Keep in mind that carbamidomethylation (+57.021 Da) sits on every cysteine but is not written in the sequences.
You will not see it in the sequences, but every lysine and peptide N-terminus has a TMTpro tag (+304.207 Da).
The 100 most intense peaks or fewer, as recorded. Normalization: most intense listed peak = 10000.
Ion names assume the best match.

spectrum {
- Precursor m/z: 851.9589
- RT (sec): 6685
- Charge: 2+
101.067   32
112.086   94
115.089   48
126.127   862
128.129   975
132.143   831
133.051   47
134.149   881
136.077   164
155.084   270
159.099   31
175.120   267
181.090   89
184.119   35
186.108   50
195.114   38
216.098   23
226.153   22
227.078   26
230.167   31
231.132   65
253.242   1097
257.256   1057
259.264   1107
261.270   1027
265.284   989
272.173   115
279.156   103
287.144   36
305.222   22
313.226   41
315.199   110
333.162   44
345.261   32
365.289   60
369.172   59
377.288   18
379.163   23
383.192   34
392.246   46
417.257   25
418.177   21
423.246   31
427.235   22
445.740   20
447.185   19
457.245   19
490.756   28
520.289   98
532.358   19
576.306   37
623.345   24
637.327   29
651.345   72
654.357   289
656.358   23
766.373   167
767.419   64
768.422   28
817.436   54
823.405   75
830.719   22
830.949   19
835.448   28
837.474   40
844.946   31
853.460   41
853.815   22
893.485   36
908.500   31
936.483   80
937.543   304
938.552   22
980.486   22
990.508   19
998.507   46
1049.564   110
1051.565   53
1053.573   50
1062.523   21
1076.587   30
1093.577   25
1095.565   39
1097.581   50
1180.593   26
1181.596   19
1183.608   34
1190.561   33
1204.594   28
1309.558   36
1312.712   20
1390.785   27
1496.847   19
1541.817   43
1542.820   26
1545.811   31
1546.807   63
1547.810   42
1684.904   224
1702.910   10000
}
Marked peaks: 112.086 (imm. R-NH3), 126.127 (reporter), 128.129 (reporter), 132.143 (reporter), 134.149 (reporter), 175.120 (y1), 272.173 (y2), 392.246 (b1), 623.345 (a3), 637.327 (y6-NH3), 651.345 (b3), 654.357 (y6), 766.373 (b4), 823.405 (b5), 936.483 (b6), 937.543 (y9), 938.552 (y9 13C), 1049.564 (b7), 1183.608 (y11), 1702.910 (precursor)
Leading candidate: SQMDGLIPGVEPR - good
Modifications: only the fixed ones; Molecular formula: C67[13C]7H124N18[15N]2O23S; Mass error: -0.7 ppm; Bonds covered: 9 of 12; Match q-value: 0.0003; Neutral mass: 1701.903 Da; Order not shown by the fragments: P8-E11

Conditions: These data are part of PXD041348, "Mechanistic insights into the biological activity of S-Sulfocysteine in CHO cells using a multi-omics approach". Species of origin: Cricetulus griseus. Experimental condition: run type: fraction series; strain: CHO-K1 GS; material: cells; extract: tryptic peptides, high pH reversed-phase fraction; fraction: fraction 2. Peptides were generated by digestion with trypsin. Data were collected on timsTOF Pro.